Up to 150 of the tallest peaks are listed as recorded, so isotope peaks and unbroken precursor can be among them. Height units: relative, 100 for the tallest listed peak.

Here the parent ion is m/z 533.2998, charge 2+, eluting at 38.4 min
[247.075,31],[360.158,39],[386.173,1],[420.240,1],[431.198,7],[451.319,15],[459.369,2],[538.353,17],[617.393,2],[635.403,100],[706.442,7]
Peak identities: 451.32 (y1 +K[TMTpro]), 538.35 (y2 +S), 635.40 (y3 +P), 706.44 (y4 +A), 247.08 (b2 +MD), 360.16 (b3 +L), 431.20 (b4 +A), 617.39 (y3-H2O)
Interpretation: MDLAPSK[TMTpro] - confident
Formula: C40[13C]7H81N9[15N]2O14S
Monoisotopic mass: 1064.5861 Da
Precursor mass error: -1.0 ppm
Matched intensity: 98%
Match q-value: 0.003
Observed mass: 1064.585 Da
Order taken from the database: M1-D2

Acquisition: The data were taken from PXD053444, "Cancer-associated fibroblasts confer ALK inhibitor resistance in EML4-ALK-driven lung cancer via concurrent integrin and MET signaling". The sample analysed here came from Homo sapiens. Sample details: run type: fraction series; extract: whole proteome (no phospho-enrichment); tmt channels: vehicle (DMSO) or ALK inhibitor (AL1), monoculture or coculture with fibroblasts, 4 replicates each; fraction: 08. The proteins were cleaved with trypsin. MS/MS acquired on Q Exactive.